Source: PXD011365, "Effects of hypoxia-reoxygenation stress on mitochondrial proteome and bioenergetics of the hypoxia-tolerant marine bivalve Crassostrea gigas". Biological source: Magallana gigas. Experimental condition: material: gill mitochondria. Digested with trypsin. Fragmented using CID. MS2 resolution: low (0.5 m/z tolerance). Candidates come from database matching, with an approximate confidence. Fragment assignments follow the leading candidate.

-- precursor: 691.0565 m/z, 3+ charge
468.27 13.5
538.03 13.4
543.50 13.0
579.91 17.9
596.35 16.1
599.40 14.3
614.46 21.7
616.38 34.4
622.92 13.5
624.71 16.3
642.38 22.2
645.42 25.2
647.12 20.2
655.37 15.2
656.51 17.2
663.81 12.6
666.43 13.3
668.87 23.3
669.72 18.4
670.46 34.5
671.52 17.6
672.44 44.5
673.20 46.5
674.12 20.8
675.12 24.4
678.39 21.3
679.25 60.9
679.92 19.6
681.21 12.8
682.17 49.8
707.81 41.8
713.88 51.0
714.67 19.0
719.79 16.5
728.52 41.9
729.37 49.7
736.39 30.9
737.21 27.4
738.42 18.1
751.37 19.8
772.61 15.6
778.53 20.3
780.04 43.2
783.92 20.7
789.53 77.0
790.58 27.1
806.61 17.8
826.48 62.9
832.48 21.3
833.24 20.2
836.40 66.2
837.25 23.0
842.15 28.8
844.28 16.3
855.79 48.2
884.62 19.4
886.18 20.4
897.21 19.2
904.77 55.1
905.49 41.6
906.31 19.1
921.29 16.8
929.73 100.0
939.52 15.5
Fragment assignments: y5 at 616.38, y13++ at 729.37, y14++ at 780.04, y15++ at 836.40, y16++ at 886.18, y17++ at 929.73, b13++ at 679.25, b14++ at 728.52, b16++ at 842.15, b6-H2O at 596.35
Best match: NVSVITGSKDLQNVNITLR
Conf.: 99%
Other candidates: none close
PTMs: none
Mass error: +2.1 ppm
Share of listed intensity explained: 25%
Cleavages seen: 8 of 18
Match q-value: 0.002
From protein: Prohibitin (A0A8W8L3N4)
Protein positions: 74-92
Neutral mass: 2070.148 Da